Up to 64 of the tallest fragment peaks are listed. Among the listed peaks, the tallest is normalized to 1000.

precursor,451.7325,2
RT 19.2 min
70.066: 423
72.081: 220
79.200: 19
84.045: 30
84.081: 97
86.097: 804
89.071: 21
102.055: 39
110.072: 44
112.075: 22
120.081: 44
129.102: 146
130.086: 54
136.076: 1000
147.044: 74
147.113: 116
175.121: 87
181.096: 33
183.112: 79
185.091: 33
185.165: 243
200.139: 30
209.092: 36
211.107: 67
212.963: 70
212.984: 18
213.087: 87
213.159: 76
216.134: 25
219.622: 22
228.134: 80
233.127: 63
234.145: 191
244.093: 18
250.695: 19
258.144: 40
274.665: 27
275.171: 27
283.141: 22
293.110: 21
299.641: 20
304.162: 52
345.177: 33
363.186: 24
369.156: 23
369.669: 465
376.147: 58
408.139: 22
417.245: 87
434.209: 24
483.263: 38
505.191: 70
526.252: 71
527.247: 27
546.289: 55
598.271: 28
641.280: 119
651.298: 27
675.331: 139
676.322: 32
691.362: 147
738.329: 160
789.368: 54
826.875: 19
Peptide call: LNEEIER
Confidence: low
Not ruled out: INEEIER - low
Neutral mass: 901.450 Da
Annotation, taking the likeliest candidate:
mz,ion
86.097,imm(L/I)
675.331,y5
175.121,y1
417.245,y3
228.134,b2
211.107,b2-NH3
546.289,y4
789.368,y6
304.162,y2
102.055,imm(E)
84.045,imm(E-H2O)
200.139,a2
Probable co-eluting peptide: YPDYESK [z=2] - y1 147.113, y2 234.145, y3 363.186, y4 526.252, y5 641.280, y6 738.329

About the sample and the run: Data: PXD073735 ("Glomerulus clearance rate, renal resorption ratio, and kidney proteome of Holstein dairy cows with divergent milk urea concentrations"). Organism of origin: Bos taurus. Experimental condition: strain: German Holstein; material: kidney cortex and medulla; medium: total mixed ration, 15% crude protein. The digest was prepared with trypsin. Mass spectrometer: Q Exactive HF.